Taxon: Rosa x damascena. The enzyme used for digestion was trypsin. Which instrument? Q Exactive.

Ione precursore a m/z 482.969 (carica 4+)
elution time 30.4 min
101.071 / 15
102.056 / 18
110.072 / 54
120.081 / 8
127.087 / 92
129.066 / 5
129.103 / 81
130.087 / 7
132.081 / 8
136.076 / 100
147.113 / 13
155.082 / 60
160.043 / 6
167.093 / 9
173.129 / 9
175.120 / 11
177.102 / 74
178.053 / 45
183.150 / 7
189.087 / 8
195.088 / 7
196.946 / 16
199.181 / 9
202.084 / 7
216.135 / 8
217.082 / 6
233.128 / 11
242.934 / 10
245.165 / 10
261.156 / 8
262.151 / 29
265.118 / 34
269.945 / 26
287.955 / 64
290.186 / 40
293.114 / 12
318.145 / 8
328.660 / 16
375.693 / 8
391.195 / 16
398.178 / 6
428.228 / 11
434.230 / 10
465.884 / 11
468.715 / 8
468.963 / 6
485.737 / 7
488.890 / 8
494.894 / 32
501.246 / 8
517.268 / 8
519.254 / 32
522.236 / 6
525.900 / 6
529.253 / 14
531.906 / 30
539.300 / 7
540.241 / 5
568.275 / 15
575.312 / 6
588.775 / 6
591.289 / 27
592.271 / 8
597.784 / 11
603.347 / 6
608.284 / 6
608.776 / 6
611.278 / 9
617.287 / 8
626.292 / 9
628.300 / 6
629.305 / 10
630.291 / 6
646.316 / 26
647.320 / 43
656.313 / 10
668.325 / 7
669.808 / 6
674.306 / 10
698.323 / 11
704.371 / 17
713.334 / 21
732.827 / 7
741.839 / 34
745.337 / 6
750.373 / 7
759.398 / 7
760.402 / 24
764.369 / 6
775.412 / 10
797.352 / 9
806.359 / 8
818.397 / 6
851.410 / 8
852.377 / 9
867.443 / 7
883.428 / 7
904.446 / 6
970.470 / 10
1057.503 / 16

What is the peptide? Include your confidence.
1) GPYESGSGHSSGLGHQESR (0.99)

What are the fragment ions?
Imm-Y (136.076), a2 (127.087), b2 (155.082), Imm-H (110.072), y15^2 (741.839), internal-YE-CO (265.118), y4 (519.254), y15^3 (494.894), y2 (262.151), y6 (713.334), Imm-E (102.056), y5^2 (328.660), y3 (391.195), y10 (1057.503), Imm-Q (101.071), y10^2 (529.253), internal-YE (293.114), y14^2 (698.323), y1 (175.120), y14^3 (465.884), y11^2 (597.784), y9 (970.470), y5 (656.313), y16-H2O^2 (797.352), y12^2 (626.292), internal-GH-CO (167.093), b3 (318.145), y12-H2O^2 (617.287), internal-ES-CO (189.087), y4-H2O (501.246), y16^2 (806.359), y18^4 (468.715), y15-H2O^2 (732.827), y9^2 (485.737), internal-GSG (202.084), internal-GH (195.088), y13^2 (669.808), y18^4 iso1 (468.963), y11-H2O^2 (588.775), internal-ES (217.082)